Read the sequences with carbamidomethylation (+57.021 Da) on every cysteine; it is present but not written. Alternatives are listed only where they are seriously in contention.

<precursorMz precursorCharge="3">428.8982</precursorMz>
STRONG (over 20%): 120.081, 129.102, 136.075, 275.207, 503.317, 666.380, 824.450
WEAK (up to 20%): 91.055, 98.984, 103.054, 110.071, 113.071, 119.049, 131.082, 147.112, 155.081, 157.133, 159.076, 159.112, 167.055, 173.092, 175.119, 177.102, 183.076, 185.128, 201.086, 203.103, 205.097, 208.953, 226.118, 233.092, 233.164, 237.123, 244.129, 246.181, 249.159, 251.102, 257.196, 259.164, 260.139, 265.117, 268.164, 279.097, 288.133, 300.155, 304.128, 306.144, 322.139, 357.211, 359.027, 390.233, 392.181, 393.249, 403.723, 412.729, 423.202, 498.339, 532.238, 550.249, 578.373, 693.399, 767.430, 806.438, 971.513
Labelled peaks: 120.081: imm(F) | 129.102: y1-H2O | 131.082: internal-GT-CO | 136.075: imm(Y) | 147.112: y1 | 157.133: internal-AI-CO | 159.076: internal-GT | 173.092: a2 | 177.102: internal-FG-CO | 183.076: b2-H2O | 185.128: internal-AI | 201.086: b2 | 205.097: internal-FG | 237.123: internal-TY-CO | 244.129: internal-DK | 257.196: y2-H2O | 265.117: internal-TY | 275.207: y2 | 288.133: internal-FGT-H2O | 304.128: internal-GTY-H2O | 306.144: internal-FGT | 322.139: internal-GTY | 357.211: internal-IDK | 390.233: y3 | 392.181: internal-YID | 403.723: y7-H2O 2+ | 412.729: y7 2+ | 503.317: y4 | 666.380: y5 | 767.430: y6 | 806.438: y7-H2O | 824.450: y7 | 971.513: y8
Possible sequences: {"EAIFGTYIDKK": 0.99}
Calculated monoisotopic mass: 1283.6762 Da
Precursor mass error: -2.6 ppm
Cleavages seen: 9 of 10

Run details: Sample: Schistosoma mansoni. enzyme=trypsin. Measured on Q Exactive HF.